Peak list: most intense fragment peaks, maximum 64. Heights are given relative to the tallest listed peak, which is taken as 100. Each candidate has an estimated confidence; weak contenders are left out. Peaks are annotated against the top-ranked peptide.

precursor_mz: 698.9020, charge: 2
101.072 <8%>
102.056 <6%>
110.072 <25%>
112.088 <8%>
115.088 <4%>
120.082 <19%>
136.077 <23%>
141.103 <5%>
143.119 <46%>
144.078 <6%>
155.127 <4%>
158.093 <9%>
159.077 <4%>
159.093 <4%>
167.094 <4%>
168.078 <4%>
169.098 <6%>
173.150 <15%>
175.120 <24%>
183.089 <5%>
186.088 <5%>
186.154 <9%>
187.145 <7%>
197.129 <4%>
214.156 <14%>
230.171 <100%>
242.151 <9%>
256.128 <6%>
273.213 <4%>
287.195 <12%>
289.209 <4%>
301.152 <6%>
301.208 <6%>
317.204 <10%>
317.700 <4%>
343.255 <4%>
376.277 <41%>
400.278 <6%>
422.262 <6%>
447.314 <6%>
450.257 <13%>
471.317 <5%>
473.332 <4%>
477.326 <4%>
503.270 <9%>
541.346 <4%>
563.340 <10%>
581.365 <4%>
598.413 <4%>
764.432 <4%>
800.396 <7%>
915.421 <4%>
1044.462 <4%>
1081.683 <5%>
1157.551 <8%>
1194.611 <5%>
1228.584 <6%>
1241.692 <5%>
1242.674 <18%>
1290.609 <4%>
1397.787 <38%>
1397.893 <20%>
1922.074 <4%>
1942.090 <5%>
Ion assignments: y1 +K(tmt) 376.277, b1 +(tmt)-G 287.195, b2 +Y 450.257, b3 +L 563.340, a2 422.262, Y immonium 136.077, W immonium 159.093, tag ion 230.171
Sequences that fit:
1. (tmt)-GYLAGSGWK(tmt) 95%
Calculated mass: 1395.7916 Da; Precursor mass error: -1.6 ppm; Intensity explained: 31%; Bonds covered: 4 of 8; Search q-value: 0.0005; From protein: Phosphoribosylaminoimidazole-succinocarboxamide synthase (purC, Q0KE53); Residues: 115-123; Species: Cupriavidus necator; Observed mass: 1395.789 Da; Order not shown by the fragments: A4-W8

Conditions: The sample originates from Cupriavidus necator H16. Sample details: strain: H16; material: cells. Digestion: trypsin. The instrument in this experiment was Q Exactive. Charge deconvolution was applied to those fragments whose charge was readable.